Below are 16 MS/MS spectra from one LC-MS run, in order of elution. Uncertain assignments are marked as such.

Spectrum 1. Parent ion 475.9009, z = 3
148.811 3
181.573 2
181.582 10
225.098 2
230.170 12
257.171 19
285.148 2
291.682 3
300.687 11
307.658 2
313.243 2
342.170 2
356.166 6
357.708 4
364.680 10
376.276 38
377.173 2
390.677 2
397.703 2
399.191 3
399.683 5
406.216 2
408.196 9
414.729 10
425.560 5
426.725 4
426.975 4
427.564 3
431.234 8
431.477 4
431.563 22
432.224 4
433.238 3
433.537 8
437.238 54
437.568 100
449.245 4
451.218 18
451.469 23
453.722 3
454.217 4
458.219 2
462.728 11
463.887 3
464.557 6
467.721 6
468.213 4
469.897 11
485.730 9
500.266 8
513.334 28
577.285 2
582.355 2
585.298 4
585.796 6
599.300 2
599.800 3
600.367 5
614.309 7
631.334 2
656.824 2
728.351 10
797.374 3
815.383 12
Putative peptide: [+229.1629]-SNS[+79.9663]NNSHK[+229.1629]
Confidence: 0.65
Also possible: [+229.1629]-S[+79.9663]NSNNSHK[+229.1629] (prob. 0.35)
Same sequence; the site is what is uncertain.
Fragment matches (best match):
y_1 +K[+229.1629]: 376.276
y_2 +H: 513.334
y_2 2+: 257.171
y_3 +S: 600.367
y_3 2+: 300.687
y_4 2+ +N: 357.708
y_5 2+ +N: 414.729
y_3-H2O: 582.355
y_3-H2O 2+: 291.682
y_5-NH3 2+: 406.216
y_6-H3PO4 2+: 449.245
b_3-H3PO4: 500.266
b_4-H3PO4: 614.309
b_5-H3PO4: 728.351
b_6-H3PO4: 815.383
precursor-H2O 3+: 469.897
cleaved tag: 230.170

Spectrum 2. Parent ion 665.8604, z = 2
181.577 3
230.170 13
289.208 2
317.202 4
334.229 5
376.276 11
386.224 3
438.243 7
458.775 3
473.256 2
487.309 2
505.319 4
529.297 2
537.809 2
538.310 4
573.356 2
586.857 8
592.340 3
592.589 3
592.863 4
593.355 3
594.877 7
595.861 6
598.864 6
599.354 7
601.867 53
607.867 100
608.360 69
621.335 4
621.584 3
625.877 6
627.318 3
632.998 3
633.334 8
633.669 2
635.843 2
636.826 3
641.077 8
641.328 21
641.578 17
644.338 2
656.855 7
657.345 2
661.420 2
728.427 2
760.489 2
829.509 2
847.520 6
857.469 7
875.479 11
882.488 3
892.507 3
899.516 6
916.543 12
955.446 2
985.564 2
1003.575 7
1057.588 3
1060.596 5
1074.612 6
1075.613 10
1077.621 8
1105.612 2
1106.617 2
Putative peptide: [+229.1629]-SS[+79.9663]SVREK[+229.1629]
Confidence: 0.85
Also possible: -
Fragment matches:
y_1 +K[+229.1629]: 376.276
y_2 +E: 505.319
y_3 +R: 661.420
y_4 +V: 760.489
y_5 +S: 847.520
b_1 +[+229.1629]-S: 317.202
b_6: 955.446
y_2-H2O: 487.309
y_5-H2O: 829.509
y_6-H3PO4: 916.543
y_6-H3PO4 2+: 458.775
b_2-H3PO4: 386.224
b_3-H3PO4: 473.256
b_5-H3PO4: 728.427
b_6-H3PO4: 857.469
a_1: 289.208
precursor-H2O 2+: 656.855
precursor-NH3 2+: 657.345
cleaved tag: 230.170

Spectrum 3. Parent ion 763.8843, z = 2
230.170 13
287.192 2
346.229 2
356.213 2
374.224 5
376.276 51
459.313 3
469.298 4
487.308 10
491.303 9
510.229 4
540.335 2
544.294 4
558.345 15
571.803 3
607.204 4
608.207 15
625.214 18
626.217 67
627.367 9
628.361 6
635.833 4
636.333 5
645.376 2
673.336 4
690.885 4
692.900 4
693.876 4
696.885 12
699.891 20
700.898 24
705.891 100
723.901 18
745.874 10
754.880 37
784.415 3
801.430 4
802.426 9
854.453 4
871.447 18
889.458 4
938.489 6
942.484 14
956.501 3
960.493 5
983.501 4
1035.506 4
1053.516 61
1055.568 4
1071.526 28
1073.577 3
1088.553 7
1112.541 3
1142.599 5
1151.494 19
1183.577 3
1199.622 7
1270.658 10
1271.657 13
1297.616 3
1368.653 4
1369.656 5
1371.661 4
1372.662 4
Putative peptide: [+229.1629]-GSIAS[+79.9663]SSHDK[+229.1629]
Confidence: 0.70
Also possible: [+229.1629]-GSIASS[+79.9663]SHDK[+229.1629] (prob. 0.20); [+229.1629]-GSIASSS[+79.9663]HDK[+229.1629] (prob. 0.10)
Same sequence; the site is what is uncertain.
Fragment matches (best match):
y_1 +K[+229.1629]: 376.276
y_2 +D: 491.303
y_3 +H: 628.361
y_5 +SS: 802.426
b_1 +[+229.1629]-G: 287.192
b_2 +S: 374.224
b_3 +I: 487.308
b_4 +A: 558.345
b_9: 1151.494
y_5-H2O: 784.415
y_6-H3PO4: 871.447
y_7-H3PO4: 942.484
y_8-H3PO4: 1055.568
y_9-H3PO4: 1142.599
y_9-H3PO4 2+: 571.803
b_2-H2O: 356.213
b_3-H2O: 469.298
b_4-H2O: 540.335
b_5-H3PO4: 627.367
b_7-H3PO4: 801.430
b_8-H3PO4: 938.489
b_9-H3PO4: 1053.516
a_2: 346.229
a_3: 459.313
precursor-H2O 2+: 754.880
cleaved tag: 230.170

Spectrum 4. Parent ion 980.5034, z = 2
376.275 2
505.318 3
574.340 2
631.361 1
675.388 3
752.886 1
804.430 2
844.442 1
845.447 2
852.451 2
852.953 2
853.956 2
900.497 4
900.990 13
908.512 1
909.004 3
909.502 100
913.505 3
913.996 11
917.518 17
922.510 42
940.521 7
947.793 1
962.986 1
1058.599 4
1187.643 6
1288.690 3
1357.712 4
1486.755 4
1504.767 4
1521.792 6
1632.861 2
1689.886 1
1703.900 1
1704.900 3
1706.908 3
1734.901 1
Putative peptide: [+229.1629]-NNNK[+229.1629]EETS[+79.9663]EK[+229.1629]
Confidence: 0.90
Also possible: -
Fragment matches:
y_1 +K[+229.1629]: 376.275
y_2 +E: 505.318
b_5: 1058.599
b_6 +E: 1187.643
b_7 +T: 1288.690
y_3-H3PO4: 574.340
y_4-H3PO4: 675.388
y_5-H3PO4: 804.430
b_8-H3PO4: 1357.712
b_9-H3PO4: 1486.755

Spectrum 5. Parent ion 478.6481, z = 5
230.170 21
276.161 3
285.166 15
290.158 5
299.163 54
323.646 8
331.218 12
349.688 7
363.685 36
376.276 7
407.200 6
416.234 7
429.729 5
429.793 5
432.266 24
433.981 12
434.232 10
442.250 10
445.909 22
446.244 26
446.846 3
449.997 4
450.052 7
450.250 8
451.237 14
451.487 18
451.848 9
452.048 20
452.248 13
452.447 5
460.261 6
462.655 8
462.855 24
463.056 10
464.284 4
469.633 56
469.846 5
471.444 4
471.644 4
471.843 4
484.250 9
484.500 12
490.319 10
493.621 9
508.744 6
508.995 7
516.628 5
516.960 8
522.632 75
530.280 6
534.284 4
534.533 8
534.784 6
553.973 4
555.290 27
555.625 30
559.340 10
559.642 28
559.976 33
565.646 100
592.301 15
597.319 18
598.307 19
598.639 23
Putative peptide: [+229.1629]-TEHESYNRK[+229.1629]ES[+79.9663]NK[+229.1629]
Confidence: 0.85
Also possible: [+229.1629]-TEHESY[+79.9663]NRK[+229.1629]ESNK[+229.1629] (prob. 0.05); [+229.1629]-TEHES[+79.9663]YNRK[+229.1629]ESNK[+229.1629] (prob. 0.05)
Same sequence; the site is what is uncertain.
Fragment matches (best match):
y_1 +K[+229.1629]: 376.276
y_2 +N: 490.319
y_9 3+: 555.290
y_10 3+ +E: 598.307
b_1 +[+229.1629]-T: 331.218
b_2 +E: 460.261
b_3 +H: 597.319
b_3 2+: 299.163
b_4 2+ +E: 363.685
b_5 2+ +S: 407.200
y_3-H3PO4: 559.340
b_2-H2O: 442.250
b_3-H2O 2+: 290.158
a_2: 432.266
cleaved tag: 230.170
y_9 3+ M+1: 555.625
y_10 3+ M+1: 598.639

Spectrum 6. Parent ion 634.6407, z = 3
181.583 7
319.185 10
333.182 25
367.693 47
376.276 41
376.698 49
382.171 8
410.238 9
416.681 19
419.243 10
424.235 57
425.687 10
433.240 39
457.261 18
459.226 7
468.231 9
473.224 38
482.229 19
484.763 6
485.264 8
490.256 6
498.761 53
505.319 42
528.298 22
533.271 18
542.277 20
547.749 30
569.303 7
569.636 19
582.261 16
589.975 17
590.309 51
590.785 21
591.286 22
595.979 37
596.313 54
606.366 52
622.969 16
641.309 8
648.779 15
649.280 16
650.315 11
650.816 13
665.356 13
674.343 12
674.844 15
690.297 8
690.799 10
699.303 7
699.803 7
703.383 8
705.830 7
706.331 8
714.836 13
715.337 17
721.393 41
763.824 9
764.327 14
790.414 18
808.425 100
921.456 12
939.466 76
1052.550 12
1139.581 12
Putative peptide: [+229.1629]-S[+79.9663]ASAHSIMSDTEK[+229.1629]
Confidence: 0.65
Also possible: [+229.1629]-SAS[+79.9663]AHSIMSDTEK[+229.1629] (prob. 0.35)
Same sequence; the site is what is uncertain.
Fragment matches (best match):
y_1 +K[+229.1629]: 376.276
y_2 +E: 505.319
y_3 +T: 606.366
y_4 +D: 721.393
y_5 +S: 808.425
y_6 +M: 939.466
y_7 +I: 1052.550
y_8 +S: 1139.581
y_10 2+ +AH: 674.343
b_5 2+: 382.171
b_6 2+ +S: 425.687
b_7 2+ +I: 482.229
b_8 2+ +M: 547.749
b_10 2+ +SD: 648.779
b_11 2+ +T: 699.303
b_12 2+ +E: 763.824
y_4-H2O: 703.383
y_5-H2O: 790.414
y_6-H2O: 921.456
b_3-H3PO4: 457.261
b_4-H3PO4: 528.298
b_5-H3PO4: 665.356
b_5-H3PO4 2+: 333.182
b_6-H3PO4 2+: 376.698
b_6-H2O 2+: 416.681
b_7-H3PO4 2+: 433.240
b_7-H2O 2+: 473.224
b_8-H3PO4 2+: 498.761
b_9-H3PO4 2+: 542.277
b_9-H2O 2+: 582.261
b_11-H3PO4 2+: 650.315
b_11-H2O 2+: 690.297
b_12-H3PO4 2+: 714.836
b_10 2+ M+1: 649.280
b_11-H3PO4 2+ M+1: 650.816
y_10 2+ M+1: 674.844
b_11-H2O 2+ M+1: 690.799
b_11 2+ M+1: 699.803
b_12-H3PO4 2+ M+1: 715.337
b_12 2+ M+1: 764.327

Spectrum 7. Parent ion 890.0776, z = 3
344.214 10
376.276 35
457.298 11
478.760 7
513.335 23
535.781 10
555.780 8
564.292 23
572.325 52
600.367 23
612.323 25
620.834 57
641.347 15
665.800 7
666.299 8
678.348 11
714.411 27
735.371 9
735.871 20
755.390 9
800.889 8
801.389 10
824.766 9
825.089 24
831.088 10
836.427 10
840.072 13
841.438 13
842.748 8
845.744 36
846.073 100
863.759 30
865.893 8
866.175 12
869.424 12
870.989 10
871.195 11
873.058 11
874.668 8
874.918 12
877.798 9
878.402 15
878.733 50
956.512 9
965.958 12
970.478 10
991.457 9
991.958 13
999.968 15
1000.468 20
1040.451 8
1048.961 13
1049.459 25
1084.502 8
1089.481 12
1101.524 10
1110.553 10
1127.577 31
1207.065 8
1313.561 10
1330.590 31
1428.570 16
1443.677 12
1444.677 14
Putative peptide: [+229.1629]-NIDS[+79.9663]NNTMNDLGNNQNSHK[+229.1629]
Confidence: 0.90
Also possible: [+229.1629]-NIDSNNT[+79.9663]MNDLGNNQNSHK[+229.1629] (prob. 0.05)
Same sequence; the site is what is uncertain.
Fragment matches (best match):
y_1 +K[+229.1629]: 376.276
y_2 +H: 513.335
y_3 +S: 600.367
y_4 +N: 714.411
y_6 +NQ: 956.512
y_6 2+: 478.760
y_7 2+ +N: 535.781
y_8 +G: 1127.577
y_8 2+: 564.292
y_9 2+ +L: 620.834
y_10 2+ +D: 678.348
y_11 2+ +N: 735.371
y_12 2+ +M: 800.889
y_16 2+: 1048.961
b_1 +[+229.1629]-N: 344.214
b_2 +I: 457.298
b_3 +D: 572.325
b_10: 1428.570
y_8-NH3: 1110.553
y_8-NH3 2+: 555.780
y_9-NH3 2+: 612.323
y_16-H3PO4 2+: 999.968
y_16-NH3 2+: 1040.451
b_4-H3PO4: 641.347
b_5-H3PO4: 755.390
b_6-H3PO4: 869.424
b_7-H3PO4: 970.478
b_8-H3PO4: 1101.524
b_10-H3PO4: 1330.590
b_11-H3PO4: 1443.677
y_12 2+ M+1: 801.389
y_16-H3PO4 2+ M+1: 1000.468
y_16 2+ M+1: 1049.459
b_11-H3PO4 M+1: 1444.677

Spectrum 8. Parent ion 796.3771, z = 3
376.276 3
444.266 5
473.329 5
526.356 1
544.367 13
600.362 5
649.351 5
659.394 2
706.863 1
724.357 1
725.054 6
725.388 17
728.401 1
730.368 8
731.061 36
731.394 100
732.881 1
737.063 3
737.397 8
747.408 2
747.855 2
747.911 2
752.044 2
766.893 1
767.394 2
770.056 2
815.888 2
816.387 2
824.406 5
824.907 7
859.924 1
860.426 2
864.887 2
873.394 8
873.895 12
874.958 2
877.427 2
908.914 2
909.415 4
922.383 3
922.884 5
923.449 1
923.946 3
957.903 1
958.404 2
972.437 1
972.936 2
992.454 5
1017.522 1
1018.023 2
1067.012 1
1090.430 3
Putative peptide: [+229.1629]-VDS[+79.9663]NYSDK[+229.1629]NS[+79.9663]DAPK[+229.1629]
Confidence: 0.55
Also possible: [+229.1629]-VDSNYS[+79.9663]DK[+229.1629]NS[+79.9663]DAPK[+229.1629] (prob. 0.40)
Same sequence; the site is what is uncertain.
Fragment matches (best match):
y_1 +K[+229.1629]: 376.276
y_2 +P: 473.329
y_3 +A: 544.367
y_4 +D: 659.394
y_7 2+ +K[+229.1629]NS[+79.9663]: 649.351
y_8 2+ +D: 706.863
y_12 2+: 972.437
b_2 +[+229.1629]-VD: 444.266
b_7: 1090.430
b_11 2+: 922.383
b_12 2+ +A: 957.903
y_3-H2O: 526.356
y_7-H3PO4 2+: 600.362
y_12-H3PO4 2+: 923.449
b_6-H3PO4: 877.427
b_7-H3PO4: 992.454
b_10-H3PO4 2+: 815.888
b_11-H3PO4 2+: 873.394
b_12-H3PO4 2+: 908.914
b_10-H3PO4 2+ M+1: 816.387
b_11-H3PO4 2+ M+1: 873.895
b_12-H3PO4 2+ M+1: 909.415
b_11 2+ M+1: 922.884
b_12 2+ M+1: 958.404
y_12 2+ M+1: 972.936

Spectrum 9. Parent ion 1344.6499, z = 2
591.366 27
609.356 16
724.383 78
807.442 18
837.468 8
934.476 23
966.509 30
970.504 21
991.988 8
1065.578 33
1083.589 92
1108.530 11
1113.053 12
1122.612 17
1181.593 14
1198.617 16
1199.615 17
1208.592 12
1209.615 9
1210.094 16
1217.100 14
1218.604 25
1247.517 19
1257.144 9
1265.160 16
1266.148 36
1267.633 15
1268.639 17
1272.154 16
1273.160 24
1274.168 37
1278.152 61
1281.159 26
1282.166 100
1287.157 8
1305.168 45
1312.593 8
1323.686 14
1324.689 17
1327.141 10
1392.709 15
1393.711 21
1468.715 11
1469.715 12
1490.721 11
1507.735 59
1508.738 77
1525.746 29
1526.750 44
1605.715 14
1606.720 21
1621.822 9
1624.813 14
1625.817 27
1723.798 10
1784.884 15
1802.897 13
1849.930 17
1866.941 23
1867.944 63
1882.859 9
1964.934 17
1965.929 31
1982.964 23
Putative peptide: [+229.1629]-HLEDLERSNS[+79.9663]DIYSESQK[+229.1629]
Confidence: 0.95
Also possible: -
Fragment matches:
y_3 +SQK[+229.1629]: 591.366
y_5 +SE: 807.442
y_6 +Y: 970.504
y_7 +I: 1083.589
y_8 +D: 1198.617
y_14: 1964.934
b_3 +[+229.1629]-HLE: 609.356
b_4 +D: 724.383
b_5 +L: 837.468
b_6 +E: 966.509
b_7 +R: 1122.612
b_9 +SN: 1323.686
b_11 +S[+79.9663]D: 1605.715
y_7-H2O: 1065.578
y_8-NH3: 1181.593
y_9-H3PO4: 1267.633
y_11-H3PO4: 1468.715
y_12-H3PO4: 1624.813
y_14-H3PO4: 1866.941
b_10-H3PO4: 1392.709
b_11-H3PO4: 1507.735
y_8 M+1: 1199.615
y_9-H3PO4 M+1: 1268.639
b_9 M+1: 1324.689
b_10-H3PO4 M+1: 1393.711
y_11-H3PO4 M+1: 1469.715
b_11-H3PO4 M+1: 1508.738
b_11 M+1: 1606.720
y_14 M+1: 1965.929

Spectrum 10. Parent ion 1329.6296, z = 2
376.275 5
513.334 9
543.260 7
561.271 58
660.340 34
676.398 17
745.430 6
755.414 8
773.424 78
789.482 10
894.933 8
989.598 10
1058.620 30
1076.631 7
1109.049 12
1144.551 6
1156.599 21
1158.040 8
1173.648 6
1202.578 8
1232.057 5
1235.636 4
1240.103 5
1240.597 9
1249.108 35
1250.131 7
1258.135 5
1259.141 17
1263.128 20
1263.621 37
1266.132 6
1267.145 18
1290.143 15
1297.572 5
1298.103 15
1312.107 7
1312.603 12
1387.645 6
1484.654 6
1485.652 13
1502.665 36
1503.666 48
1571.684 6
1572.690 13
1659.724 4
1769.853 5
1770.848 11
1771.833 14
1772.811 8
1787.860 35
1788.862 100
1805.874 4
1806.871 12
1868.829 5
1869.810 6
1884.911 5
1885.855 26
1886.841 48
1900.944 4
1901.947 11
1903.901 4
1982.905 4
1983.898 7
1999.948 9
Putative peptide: [+229.1629]-DTDVLPC[+57.0215]NENDS[+79.9663]SIIYHK[+229.1629]
Confidence: 0.90
Also possible: [+229.1629]-DTDVLPC[+57.0215]NENDSS[+79.9663]IIYHK[+229.1629] (prob. 0.10)
Same sequence; the site is what is uncertain.
Fragment matches (best match):
y_1 +K[+229.1629]: 376.275
y_2 +H: 513.334
y_3 +Y: 676.398
y_4 +I: 789.482
y_6 +SI: 989.598
y_7 +S[+79.9663]: 1156.599
b_3 +[+229.1629]-DTD: 561.271
b_4 +V: 660.340
b_5 +L: 773.424
b_8 +PC[+57.0215]N: 1144.551
b_10 +EN: 1387.645
b_11 +D: 1502.665
y_7-H3PO4: 1058.620
y_8-H3PO4: 1173.648
y_13-H3PO4: 1787.860
y_14-H3PO4: 1900.944
b_3-H2O: 543.260
b_5-H2O: 755.414
b_11-H2O: 1484.654
b_12-H3PO4: 1571.684
a_5: 745.430
b_11 M+1: 1503.666

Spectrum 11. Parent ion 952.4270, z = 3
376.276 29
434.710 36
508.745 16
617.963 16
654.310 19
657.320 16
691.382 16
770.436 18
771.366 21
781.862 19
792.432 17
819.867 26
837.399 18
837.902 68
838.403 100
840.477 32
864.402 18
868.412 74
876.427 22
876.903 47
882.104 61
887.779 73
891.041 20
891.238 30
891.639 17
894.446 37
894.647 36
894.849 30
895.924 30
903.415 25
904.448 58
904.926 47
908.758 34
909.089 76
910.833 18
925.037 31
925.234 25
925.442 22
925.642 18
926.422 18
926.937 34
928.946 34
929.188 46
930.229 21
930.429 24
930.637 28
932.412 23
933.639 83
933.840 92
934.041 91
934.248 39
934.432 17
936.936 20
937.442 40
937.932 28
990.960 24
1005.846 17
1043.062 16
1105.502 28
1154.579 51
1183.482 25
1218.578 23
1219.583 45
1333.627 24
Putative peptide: [+229.1629]-NTSNDSEQINNNLS[+79.9663]FPNS[+79.9663]NK[+229.1629]
Confidence: 0.90
Also possible: -
Fragment matches:
y_1 +K[+229.1629]: 376.276
y_3 +S[+79.9663]N: 657.320
y_4 +N: 771.366
y_5 +P: 868.412
y_5 2+: 434.710
b_8: 1105.502
b_9 +I: 1218.578
y_5-H3PO4: 770.436

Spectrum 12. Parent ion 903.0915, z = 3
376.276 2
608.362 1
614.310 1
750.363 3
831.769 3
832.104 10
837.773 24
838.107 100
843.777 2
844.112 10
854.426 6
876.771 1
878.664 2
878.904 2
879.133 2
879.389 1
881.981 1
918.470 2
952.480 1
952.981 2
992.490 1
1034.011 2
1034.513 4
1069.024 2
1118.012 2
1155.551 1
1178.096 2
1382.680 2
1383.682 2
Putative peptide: [+229.1629]-AYGNDELYLNPAQRS[+79.9663]YS[+79.9663]K[+229.1629]
Confidence: 0.90
Also possible: -
Fragment matches:
y_1 +K[+229.1629]: 376.276
b_5: 750.363
b_7 +EL: 992.490
b_8 +Y: 1155.551
b_10 +LN: 1382.680
y_3-H3PO4: 608.362
y_8-H3PO4 2+: 614.310
b_15-H3PO4 2+: 952.480
b_16-H3PO4 2+: 1034.011
b_16-H3PO4 2+ M+1: 1034.513
b_10 M+1: 1383.682

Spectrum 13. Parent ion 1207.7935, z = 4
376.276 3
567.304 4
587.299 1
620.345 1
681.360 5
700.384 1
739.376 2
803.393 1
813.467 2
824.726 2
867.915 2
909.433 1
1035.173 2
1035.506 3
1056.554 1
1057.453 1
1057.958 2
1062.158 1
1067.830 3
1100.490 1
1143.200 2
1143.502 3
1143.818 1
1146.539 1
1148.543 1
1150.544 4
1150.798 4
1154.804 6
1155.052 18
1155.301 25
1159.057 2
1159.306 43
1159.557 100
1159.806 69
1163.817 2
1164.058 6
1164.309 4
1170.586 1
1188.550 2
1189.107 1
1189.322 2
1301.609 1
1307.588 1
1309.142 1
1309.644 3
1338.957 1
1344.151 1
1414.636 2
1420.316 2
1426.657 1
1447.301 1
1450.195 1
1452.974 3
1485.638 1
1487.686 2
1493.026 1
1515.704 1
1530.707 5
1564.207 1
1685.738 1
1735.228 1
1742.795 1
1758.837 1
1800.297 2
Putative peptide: [+229.1629]-NENLLNENNMDNINMQEK[+229.1629]S[+79.9663]ET[+79.9663]EEDLDLERDEDK[+229.1629]
Confidence: 0.90
Also possible: -
Fragment matches:
y_1 +K[+229.1629]: 376.276
y_3 +ED: 620.345
y_7 2+: 567.304
y_9 2+ +LD: 681.360
y_11 2+ +ED: 803.393
y_12 2+ +E: 867.915
y_30 3+: 1414.636
b_3 +[+229.1629]-NEN: 587.299
b_4 +L: 700.384
b_5 +L: 813.467
b_7 +NE: 1056.554
b_8 +N: 1170.586
b_11 +NMD: 1530.707
b_18 2+: 1309.142
y_13-H3PO4 2+: 909.433
y_15-H3PO4 2+: 1057.453
y_15-H3PO4 2+ M+1: 1057.958
b_18 2+ M+1: 1309.644

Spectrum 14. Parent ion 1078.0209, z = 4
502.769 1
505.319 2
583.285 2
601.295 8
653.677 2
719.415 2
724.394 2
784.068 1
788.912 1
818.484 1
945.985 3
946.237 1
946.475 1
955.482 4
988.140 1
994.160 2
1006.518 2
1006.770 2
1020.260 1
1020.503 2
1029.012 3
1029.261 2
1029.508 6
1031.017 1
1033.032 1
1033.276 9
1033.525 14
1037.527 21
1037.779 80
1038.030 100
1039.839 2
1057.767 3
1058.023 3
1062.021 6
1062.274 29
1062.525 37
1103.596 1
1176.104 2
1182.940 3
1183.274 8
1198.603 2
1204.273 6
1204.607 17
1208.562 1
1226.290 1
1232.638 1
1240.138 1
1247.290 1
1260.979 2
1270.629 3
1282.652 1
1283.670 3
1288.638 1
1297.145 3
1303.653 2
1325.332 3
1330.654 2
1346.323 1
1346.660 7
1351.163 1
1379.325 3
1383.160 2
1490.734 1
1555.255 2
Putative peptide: [+42.0106]-M[+15.9949]LETNK[+229.1629]VEDATVNEYVERPEEFNK[+229.1629]LDES[+79.9663]VER
Confidence: 0.90
Also possible: -
Fragment matches:
y_22 3+: 988.140
b_6 2+: 502.769
b_7 +V: 1103.596
b_8 +E: 1232.638
b_16 2+: 1062.525
b_26 3+: 1204.273
b_27 3+ +E: 1247.290
y_5-H3PO4: 601.295
y_10-H3PO4 2+: 724.394
y_11-H3PO4 2+: 788.912
y_19-H3PO4 2+: 1297.145
b_9-CH4SO: 1283.670
b_9-NH3: 1330.654
precursor-CH4SO 4+: 1062.021
b_26 3+ M+1: 1204.607

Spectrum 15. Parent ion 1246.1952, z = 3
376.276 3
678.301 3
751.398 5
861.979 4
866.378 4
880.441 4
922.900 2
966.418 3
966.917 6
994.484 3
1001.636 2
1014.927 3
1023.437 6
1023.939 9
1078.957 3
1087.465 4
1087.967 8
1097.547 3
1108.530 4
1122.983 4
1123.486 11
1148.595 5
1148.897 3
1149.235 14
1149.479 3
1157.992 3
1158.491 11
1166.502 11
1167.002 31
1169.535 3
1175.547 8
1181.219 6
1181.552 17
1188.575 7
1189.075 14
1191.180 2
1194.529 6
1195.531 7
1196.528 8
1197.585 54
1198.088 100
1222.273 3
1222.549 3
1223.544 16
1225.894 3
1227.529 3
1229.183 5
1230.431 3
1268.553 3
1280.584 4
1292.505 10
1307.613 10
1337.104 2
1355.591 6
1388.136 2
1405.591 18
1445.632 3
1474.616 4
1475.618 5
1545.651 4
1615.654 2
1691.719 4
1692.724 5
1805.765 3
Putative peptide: [+229.1629]-SIGS[+79.9663]DDT[+79.9663]NILSAQNSNNNFSC[+57.0215]NNENM[+15.9949]NK[+229.1629]
Confidence: 0.50
Also possible: [+229.1629]-S[+79.9663]IGS[+79.9663]DDTNILSAQNSNNNFSC[+57.0215]NNENM[+15.9949]NK[+229.1629] (prob. 0.25); [+229.1629]-S[+79.9663]IGSDDT[+79.9663]NILSAQNSNNNFSC[+57.0215]NNENM[+15.9949]NK[+229.1629] (prob. 0.20)
Same sequence; the site is what is uncertain.
Fragment matches (best match):
y_1 +K[+229.1629]: 376.276
y_4 +NM[+15.9949]N: 751.398
y_5 +E: 880.441
y_6 +N: 994.484
y_7 +N: 1108.530
y_8 +C[+57.0215]: 1268.553
y_9 +S: 1355.591
y_9 2+: 678.301
y_13 2+: 922.900
y_14 2+ +S: 966.418
y_15 2+ +N: 1023.437
y_16 2+ +Q: 1087.465
y_17 2+ +A: 1122.983
y_18 2+ +S: 1166.502
b_9: 1292.505
b_10 +L: 1405.591
b_13 +SAQ: 1691.719
b_14 +N: 1805.765
y_15-NH3 2+: 1014.927
y_16-NH3 2+: 1078.957
y_18-NH3 2+: 1157.992
b_9-H3PO4: 1194.529
b_10-H3PO4: 1307.613
b_11-H2O: 1474.616
b_12-H2O: 1545.651
y_14 2+ M+1: 966.917
y_15 2+ M+1: 1023.939
y_16 2+ M+1: 1087.967
b_9-H3PO4 M+1: 1195.531
b_9-H3PO4 M+2: 1196.528
b_11-H2O M+1: 1475.618
b_13 M+1: 1692.724

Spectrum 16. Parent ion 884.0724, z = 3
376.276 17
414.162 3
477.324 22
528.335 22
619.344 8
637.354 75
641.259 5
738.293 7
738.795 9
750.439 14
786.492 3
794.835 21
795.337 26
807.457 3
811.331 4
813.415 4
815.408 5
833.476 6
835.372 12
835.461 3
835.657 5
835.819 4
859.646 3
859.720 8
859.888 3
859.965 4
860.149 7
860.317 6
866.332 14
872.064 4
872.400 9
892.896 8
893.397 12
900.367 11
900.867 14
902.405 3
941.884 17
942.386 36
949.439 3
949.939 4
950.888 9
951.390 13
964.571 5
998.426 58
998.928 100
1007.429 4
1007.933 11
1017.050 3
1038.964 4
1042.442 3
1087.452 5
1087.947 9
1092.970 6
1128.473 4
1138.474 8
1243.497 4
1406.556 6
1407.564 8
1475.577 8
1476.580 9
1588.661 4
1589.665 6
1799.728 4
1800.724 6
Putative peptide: [+229.1629]-STLADS[+79.9663]DEDYS[+79.9663]IITLC[+57.0215]TK[+229.1629]
Confidence: 0.65
Also possible: [+229.1629]-S[+79.9663]TLADSDEDYS[+79.9663]IITLC[+57.0215]TK[+229.1629] (prob. 0.20); [+229.1629]-ST[+79.9663]LADSDEDYS[+79.9663]IITLC[+57.0215]TK[+229.1629] (prob. 0.10)
Same sequence; the site is what is uncertain.
Fragment matches (best match):
y_1 +K[+229.1629]: 376.276
y_2 +T: 477.324
y_3 +C[+57.0215]: 637.354
y_4 +L: 750.439
y_6 +IT: 964.571
b_8: 1128.473
b_9 +D: 1243.497
b_10 +Y: 1406.556
b_13 +S[+79.9663]II: 1799.728
y_3-H2O: 619.344
y_5-H2O: 833.476
b_11-H3PO4: 1475.577
b_12-H3PO4: 1588.661
b_10 M+1: 1407.564
b_11-H3PO4 M+1: 1476.580
b_12-H3PO4 M+1: 1589.665
b_13 M+1: 1800.724

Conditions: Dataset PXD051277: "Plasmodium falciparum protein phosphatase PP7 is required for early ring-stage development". Source organism: Plasmodium falciparum 3D7. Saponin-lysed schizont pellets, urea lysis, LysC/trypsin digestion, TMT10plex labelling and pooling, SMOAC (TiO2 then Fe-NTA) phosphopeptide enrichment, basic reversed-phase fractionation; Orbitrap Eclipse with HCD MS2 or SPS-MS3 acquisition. Recorded for this sample: strain: 3D7 DiCre PP7-HA:loxP; material: schizonts (saponin-lysed parasite pellet); medium: RPMI 1640 with Albumax II in human erythrocytes; extract: SMOAC phosphopeptide enrichment, basic reversed-phase fractionation; tmt channels: vehicle (DMSO) vs rapamycin-induced PP7 disruption, 5 each; fraction: fraction 4. Proteolysis: trypsin. Data were collected with CID fragmentation on Orbitrap Eclipse.